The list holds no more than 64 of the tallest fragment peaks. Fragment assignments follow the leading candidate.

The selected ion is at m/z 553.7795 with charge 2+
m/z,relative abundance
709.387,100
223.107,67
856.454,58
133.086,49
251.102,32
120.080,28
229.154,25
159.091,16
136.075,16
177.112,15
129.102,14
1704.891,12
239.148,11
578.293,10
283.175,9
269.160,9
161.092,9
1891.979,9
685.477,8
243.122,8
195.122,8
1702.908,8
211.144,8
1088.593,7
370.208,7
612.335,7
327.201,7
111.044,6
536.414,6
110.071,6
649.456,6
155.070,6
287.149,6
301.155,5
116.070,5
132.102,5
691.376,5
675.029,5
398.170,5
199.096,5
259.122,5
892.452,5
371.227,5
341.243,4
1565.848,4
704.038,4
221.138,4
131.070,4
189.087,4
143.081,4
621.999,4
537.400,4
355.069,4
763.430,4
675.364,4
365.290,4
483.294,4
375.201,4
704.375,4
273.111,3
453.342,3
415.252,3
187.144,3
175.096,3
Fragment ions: 132.102: y1 +I; 269.160: y2 +H; 370.208: y3 +T; 483.294: y4 +I; 612.335: y5 +E; 709.387: y6 +P; 856.454: y7 +F; 251.102: b2 +SY; 398.170: b3 +F; 691.376: y6-H2O; 223.107: a2; 578.293: int(PEITH); 110.071: imm. H; 120.080: imm. F; 136.075: imm. Y
Hits: {"SYFPEITHI": "99%"}
Elemental formula: C53H75N11O15 | Calculated mass: 1105.5444 Da | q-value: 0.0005 | Protein: Tyrosine-protein kinase JAK1 (JAK1, P23458) | Residues: 367-375 | Species: Homo sapiens | Stretches of unproven order: S1-Y2

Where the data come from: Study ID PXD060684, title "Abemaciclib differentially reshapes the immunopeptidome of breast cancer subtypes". The sample comes from Homo sapiens. The study examines how the CDK4/6 inhibitor abemaciclib remodels the MHC class I immunopeptidome of breast cancer cells. This dataset covers HR+ CAMA-1 cells treated with abemaciclib or DMSO vehicle, with MHC-I associated peptides analysed by label-free LC-MS/MS. Sample conditions: strain: CAMA-1; material: cell line; health: breast adenocarcinoma (HR+); treatment: abemaciclib. The samples were not digested with a protease. MS used: LTQ FT.